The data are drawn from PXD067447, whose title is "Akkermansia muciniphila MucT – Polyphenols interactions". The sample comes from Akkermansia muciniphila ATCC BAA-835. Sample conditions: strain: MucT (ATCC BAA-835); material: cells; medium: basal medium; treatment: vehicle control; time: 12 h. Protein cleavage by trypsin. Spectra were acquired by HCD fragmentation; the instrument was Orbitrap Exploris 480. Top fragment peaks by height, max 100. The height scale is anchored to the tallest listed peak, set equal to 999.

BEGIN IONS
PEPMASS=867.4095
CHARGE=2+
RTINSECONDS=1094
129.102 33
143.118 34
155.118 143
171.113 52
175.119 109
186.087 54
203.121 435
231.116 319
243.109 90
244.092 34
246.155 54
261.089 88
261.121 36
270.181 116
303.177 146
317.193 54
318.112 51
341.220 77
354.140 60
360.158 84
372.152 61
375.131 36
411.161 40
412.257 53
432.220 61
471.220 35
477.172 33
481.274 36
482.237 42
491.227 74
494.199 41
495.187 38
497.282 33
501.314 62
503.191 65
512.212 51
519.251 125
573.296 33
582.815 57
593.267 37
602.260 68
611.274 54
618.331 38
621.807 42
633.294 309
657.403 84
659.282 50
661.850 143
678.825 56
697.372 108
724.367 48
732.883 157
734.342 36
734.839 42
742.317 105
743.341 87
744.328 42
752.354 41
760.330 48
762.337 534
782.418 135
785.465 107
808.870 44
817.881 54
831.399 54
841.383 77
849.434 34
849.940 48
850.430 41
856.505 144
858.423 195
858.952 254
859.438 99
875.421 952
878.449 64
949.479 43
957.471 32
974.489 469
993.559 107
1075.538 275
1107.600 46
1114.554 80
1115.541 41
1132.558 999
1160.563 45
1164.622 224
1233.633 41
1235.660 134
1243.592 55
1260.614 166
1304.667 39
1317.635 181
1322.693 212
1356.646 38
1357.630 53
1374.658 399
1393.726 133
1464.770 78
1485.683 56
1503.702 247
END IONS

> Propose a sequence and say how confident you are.
VMEGGQGTVLENSEGAR
Certainty: 99%

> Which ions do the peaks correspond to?
y11: 1132.558
y8: 875.421
y7: 762.337
y9: 974.489
a2: 203.121
y14: 1374.658
b2: 231.116
y6: 633.294
y10: 1075.538
y15: 1503.702
y13: 1317.635
y12: 1260.614
y3: 303.177
y5: 519.251
y1: 175.119
b8-H2O: 742.317
int. GGQ: 243.109
int. ME: 261.089
b3: 360.158
y11-H2O: 1114.554
b9-H2O: 841.383
b6: 602.260
int. EGGQ: 372.152
y4: 432.220
y14-H2O^2: 678.825
y15-H2O: 1485.683
y12-NH3: 1243.592
int. GQ: 186.087
y16^2: 817.881
y2: 246.155
y14-NH3: 1357.630
int. MEG: 318.112
b7: 659.282
b8: 760.330
y16-H2O^2: 808.870
y12-H2O^2: 621.807
y7-H2O: 744.328
y15^2: 752.354
y11-NH3: 1115.541
y14-H2O: 1356.646
int. MEGG: 375.131
int. EN: 244.092
y9-NH3: 957.471

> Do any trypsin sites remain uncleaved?
None present.

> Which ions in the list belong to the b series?
b2, b3, b6, b7 and b8.

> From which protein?
Chaperone protein DnaK (dnaK, B2UKV6), residues 18 to 34.

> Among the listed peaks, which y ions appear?
y1, y2, y3, y4, y5, y6, y7, y8, y9, y10, y11, y12, y13, y14, y15 and y16.